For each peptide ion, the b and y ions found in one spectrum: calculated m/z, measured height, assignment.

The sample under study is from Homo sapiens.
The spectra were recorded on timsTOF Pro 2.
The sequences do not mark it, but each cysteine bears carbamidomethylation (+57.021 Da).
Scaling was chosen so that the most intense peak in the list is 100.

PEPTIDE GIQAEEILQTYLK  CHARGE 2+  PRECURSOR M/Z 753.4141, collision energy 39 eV
299.171	100 = b3+
652.366	76 = y5+
370.208	71 = b4+
765.451	69 = y6+
628.294	55 = b6+
741.378	53 = b7+
423.260	42 = y3+
878.535	41 = y7+
1207.657	39 = y10+
1335.715	39 = y11+
499.251	35 = b5+
524.308	24 = y4+
1007.577	16 = y8+
1136.620	11 = y9+

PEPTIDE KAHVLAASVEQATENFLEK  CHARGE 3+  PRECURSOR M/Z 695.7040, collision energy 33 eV
603.336	100 = b12++
653.859	40 = b13++
970.000	31 = b18++
536.308	30 = y4+
503.788	29 = b10++
337.198	29 = b3+
476.243	28 = y8++
439.266	26 = b9++
877.525	25 = b9+
567.817	24 = b11++
951.478	24 = y8+
650.351	23 = y5+
1134.627	22 = b11+
880.441	21 = y7+
1079.537	19 = y9+
1208.579	19 = y10+
778.457	19 = b8+
1205.664	18 = b12+
779.393	18 = y6+
389.239	18 = y3+
1307.648	16 = y11+
620.388	15 = b6+
691.425	15 = b7+
1006.568	15 = b10+
943.486	12 = y17++

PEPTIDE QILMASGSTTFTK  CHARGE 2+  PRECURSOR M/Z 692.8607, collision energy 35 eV
684.356	100 = y6+
242.150	95 = b2+
899.447	91 = y9+
597.324	89 = y5+
1143.571	67 = y11+
557.312	66 = b5+
828.410	60 = y8+
741.378	44 = y7+
486.274	32 = b4+
1030.487	25 = y10+

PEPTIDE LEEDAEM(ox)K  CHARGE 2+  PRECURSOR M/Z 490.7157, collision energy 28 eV
738.297	100 = y6+
294.148	65 = y2+
609.255	59 = y5+
494.228	57 = y4+
834.319	53 = b7+
867.340	43 = y7+
372.177	40 = b3+
558.241	27 = b5+
243.134	23 = b2+
423.191	19 = y3+

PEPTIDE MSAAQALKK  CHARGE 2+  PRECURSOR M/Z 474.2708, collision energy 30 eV
729.462	100 = y7+
816.494	76 = y8+
587.388	68 = y5+
673.334	64 = b7+
658.425	45 = y6+
275.208	45 = y2+
388.292	40 = y3+
361.154	36 = b4+
459.329	36 = y4+
290.117	27 = b3+
560.250	24 = b6+
489.213	16 = b5+
801.429	12 = b8+

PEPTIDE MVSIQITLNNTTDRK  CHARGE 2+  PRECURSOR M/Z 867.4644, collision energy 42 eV
318.148	100 = b3+
418.241	99 = y3+
672.375	85 = b6+
961.506	79 = y8+
303.214	72 = y2+
734.379	72 = y6+
1503.812	70 = y13+
848.422	58 = y7+
1416.781	58 = y12+
519.289	56 = y4+
1062.554	49 = y9+
1303.696	42 = y11+
1431.715	33 = b13+
559.291	23 = b5+